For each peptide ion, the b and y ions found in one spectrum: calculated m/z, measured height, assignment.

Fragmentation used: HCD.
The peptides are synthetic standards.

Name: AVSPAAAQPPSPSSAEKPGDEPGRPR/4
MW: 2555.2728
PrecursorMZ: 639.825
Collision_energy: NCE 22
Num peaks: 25
171.113 6 b2
258.145 7 b3
291.677 1 y5(2+)
356.198 7 y6(2+)
370.200 1 y10(3+)
426.235 3 b5
490.749 1 y9(2+)
497.272 7 b6
527.266 4 y15(3+)
554.797 1 y10(2+)
568.309 8 b7
588.627 3 y17(3+)
620.978 100 y18(3+)
663.664 5 y19(3+)
687.343 6 y20(3+)
696.367 13 b8
711.022 4 y21(3+)
734.701 2 y22(3+)
767.052 12 y23(3+)
790.395 2 y15(2+)
796.063 6 y24(3+)
882.437 3 y17(2+)
883.438 1 y8
923.453 1 b20(2+)
930.964 8 y18(2+)

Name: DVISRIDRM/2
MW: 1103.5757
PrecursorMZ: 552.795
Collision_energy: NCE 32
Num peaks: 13
150.058 5 y1
215.103 29 b2
306.159 40 y2
328.187 4 b3
421.186 5 y3
445.747 9 y7(2+)
478.270 26 b8(2+)
495.282 100 y8(2+)
534.270 13 y4
571.320 8 b5
684.404 6 b6
777.404 3 y6
799.431 46 b7

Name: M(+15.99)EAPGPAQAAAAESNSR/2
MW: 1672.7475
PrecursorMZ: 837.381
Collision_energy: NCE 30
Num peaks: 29
175.119 1 y1
262.151 1 y2
277.085 27 b2
348.122 35 b3
376.194 1 y3
463.226 7 y4
502.197 2 b5
502.741 1 y10(2+)
586.786 10 y12(2+)
592.269 5 y5
615.297 3 y13(2+)
663.306 10 y6
663.823 100 y14(2+)
670.286 2 b7
699.342 21 y15(2+)
734.343 13 y7
798.345 1 b8
805.380 17 y8
869.382 1 b9
876.417 19 y9
940.419 1 b10
1004.476 11 y10
1011.456 1 b11
1075.513 3 y11
1172.565 12 y12
1229.587 9 y13
1326.640 57 y14
1397.677 3 y15
1526.719 1 y16

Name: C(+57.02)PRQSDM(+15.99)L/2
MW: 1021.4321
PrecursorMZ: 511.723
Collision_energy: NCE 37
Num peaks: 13
132.102 8 y1
258.091 3 b2
271.629 4 b4(2+)
279.137 6 y2
315.145 3 b5(2+)
372.658 41 b6(2+)
414.192 16 b3
446.176 3 b7(2+)
542.250 6 b4
629.282 8 b5
744.309 100 b6
862.409 3 y7
891.345 8 b7

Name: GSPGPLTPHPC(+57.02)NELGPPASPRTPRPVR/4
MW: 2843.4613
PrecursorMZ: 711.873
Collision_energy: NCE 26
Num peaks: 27
145.061 14 b2
175.119 4 y1
242.114 3 b3
299.135 22 b4
444.262 8 y12(3+)
463.269 3 y13(3+)
500.963 9 y14(3+)
509.272 2 b6
610.320 3 b7
617.362 5 y11(2+)
665.889 22 y12(2+)
667.686 98 y18(3+)
694.399 31 y13(2+)
707.372 43 b8
713.373 11 y19(3+)
745.724 69 y20(3+)
750.942 13 y14(2+)
779.406 35 y21(3+)
815.463 2 y15(2+)
817.101 13 y22(3+)
844.431 4 b9
849.452 92 y23(3+)
868.459 100 y24(3+)
872.484 5 y16(2+)
900.810 35 y25(3+)
1001.026 11 y18(2+)
1118.082 5 y20(2+)

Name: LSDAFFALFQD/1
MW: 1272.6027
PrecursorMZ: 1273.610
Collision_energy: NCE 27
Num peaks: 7
262.103 17 y2
409.172 21 y3
534.256 24 b5
681.324 18 b6
752.361 100 b7
865.445 50 b8
1012.514 21 b9

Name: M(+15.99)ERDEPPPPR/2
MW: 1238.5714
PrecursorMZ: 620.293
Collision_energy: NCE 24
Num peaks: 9
175.119 4 y1
387.658 8 b6(2+)
436.184 9 b7(2+)
482.254 16 y8(2+)
484.711 6 b8(2+)
548.213 37 b4
563.330 100 y5
677.256 96 b5
692.373 20 y6

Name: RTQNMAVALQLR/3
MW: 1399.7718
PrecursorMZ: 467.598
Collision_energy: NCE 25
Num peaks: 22
175.119 7 y1
250.632 8 b4(2+)
258.156 3 b2
265.176 4 y4(2+)
288.203 6 y2
300.695 5 y5(2+)
316.153 22 b5(2+)
350.229 9 y6(2+)
351.671 24 b6(2+)
386.215 6 b3
401.205 6 b7(2+)
416.262 24 y3
436.724 4 b8(2+)
500.258 73 b4
529.346 46 y4
600.383 100 y5
631.298 43 b5
699.451 70 y6
702.335 70 b6
770.488 27 y7
801.404 19 b7
872.441 8 b8

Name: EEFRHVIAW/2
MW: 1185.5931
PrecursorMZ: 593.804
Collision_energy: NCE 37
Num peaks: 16
205.097 60 y1
259.092 3 b2
276.134 33 y2
350.164 33 b5(2+)
389.218 1 y3
399.698 32 b6(2+)
406.161 1 b3
456.240 6 b7(2+)
491.759 3 b8(2+)
562.262 28 b4
699.321 100 b5
798.389 50 b6
911.473 15 b7
928.515 4 y7
982.510 8 b8
1057.558 1 y8

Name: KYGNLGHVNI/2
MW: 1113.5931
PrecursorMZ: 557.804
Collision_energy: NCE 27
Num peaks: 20
132.102 3 y1
246.145 44 y2
292.166 8 b2
345.213 10 y3
349.187 2 b3
385.701 45 b7(2+)
435.235 28 b8(2+)
463.230 2 b4
482.272 7 y4
492.257 100 b9(2+)
539.294 15 y5
576.314 6 b5
633.336 9 b6
652.378 7 y6
766.421 3 y7
770.394 38 b7
823.442 29 y8
869.463 41 b8
983.506 2 b9
986.505 30 y9

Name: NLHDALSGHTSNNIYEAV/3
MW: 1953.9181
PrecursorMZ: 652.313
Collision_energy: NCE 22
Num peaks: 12
118.086 12 y1
189.123 27 y2
318.166 4 y3
481.229 4 y4
551.257 1 b5
624.292 4 b12(2+)
681.313 37 b13(2+)
737.855 100 b14(2+)
738.360 68 y14(2+)
819.387 38 b15(2+)
883.908 96 b16(2+)
919.427 33 b17(2+)

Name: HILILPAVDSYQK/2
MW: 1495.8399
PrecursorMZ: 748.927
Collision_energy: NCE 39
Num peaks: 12
147.113 39 y1
251.150 100 b2
275.171 13 y2
364.234 49 b3
438.235 11 y3
454.230 6 y8(2+)
477.318 23 b4
525.267 26 y4
590.402 14 b5
640.294 19 y5
907.452 32 y8
1020.536 11 y9

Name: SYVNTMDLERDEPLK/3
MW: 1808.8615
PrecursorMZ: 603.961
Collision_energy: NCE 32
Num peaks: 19
147.113 21 y1
251.103 66 b2
260.197 4 y2
350.171 5 b3
357.250 28 y3
486.292 9 y4
500.277 6 y8(2+)
557.791 5 y9(2+)
623.311 13 y10(2+)
673.835 33 y11(2+)
730.856 95 y12(2+)
757.420 6 y6
780.390 100 y13(2+)
861.922 3 y14(2+)
886.463 6 y7
999.547 8 y8
1114.574 13 y9
1245.614 9 y10
1346.662 5 y11